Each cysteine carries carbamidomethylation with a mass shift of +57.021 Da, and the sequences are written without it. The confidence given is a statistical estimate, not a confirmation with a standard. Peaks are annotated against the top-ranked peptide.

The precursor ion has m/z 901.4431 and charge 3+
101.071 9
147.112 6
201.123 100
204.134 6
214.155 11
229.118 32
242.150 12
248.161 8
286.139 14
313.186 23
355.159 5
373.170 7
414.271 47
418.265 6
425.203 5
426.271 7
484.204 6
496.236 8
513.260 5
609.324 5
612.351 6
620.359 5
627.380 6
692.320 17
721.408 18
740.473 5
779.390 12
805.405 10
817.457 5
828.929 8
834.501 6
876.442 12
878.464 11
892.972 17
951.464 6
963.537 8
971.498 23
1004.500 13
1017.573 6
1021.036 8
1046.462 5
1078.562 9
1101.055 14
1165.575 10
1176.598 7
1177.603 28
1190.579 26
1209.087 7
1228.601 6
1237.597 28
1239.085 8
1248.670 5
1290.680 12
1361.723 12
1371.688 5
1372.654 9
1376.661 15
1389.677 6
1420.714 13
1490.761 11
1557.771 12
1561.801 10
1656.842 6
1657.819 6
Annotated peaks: y1 +K = 147.112; y2 +T = 248.161; y4 +GI = 418.265; y6 +TT = 620.359; y7 +T = 721.408; y8 +I = 834.501; y9 +E = 963.537; y10 +D = 1078.562; y12 +GL = 1248.670; y14 +GD = 1420.714; y15 +H = 1557.771; y15²⁺ = 779.390; y16 +V = 1656.842; y16²⁺ = 828.929; y17²⁺ +V = 878.464; y18²⁺ +W = 971.498; y19²⁺ +V = 1021.036; y20²⁺ +C = 1101.055; y21²⁺ +E = 1165.575; y22²⁺ +S = 1209.087; y23²⁺ +G = 1237.597; b2 +DL = 229.118; b3 +G = 286.139; b4 +S = 373.170; b9 = 1046.462; y8-NH3 = 817.457; y23-H2O²⁺ = 1228.601; b4-H2O = 355.159; b5-H2O = 484.204; a2 = 201.123
Assignment: DLGSECVWVVHGDGLDEITTTGITK (confidence 90%)
Modifications: only the fixed ones
Monoisotopic mass: 2701.2905 Da
Bonds covered: 19 of 24
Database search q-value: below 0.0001
Order not shown by the fragments: D1-L2, G12-D13, G14-L15, G22-I23
Likely interfering peptide: QLAEAICNYLNVPLGK [z=2] - y2 = 204.134; b2 = 242.150; b3 = 313.186; y4 = 414.271; y6 = 627.380; y9 = 1017.573; y10 = 1177.603; y11 = 1290.680; y12 = 1361.723; b12 = 1389.677; y13 = 1490.761; y14 = 1561.801

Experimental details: Digestion was done with trypsin. Recorded with HCD fragmentation (instrument: Orbitrap Exploris 480).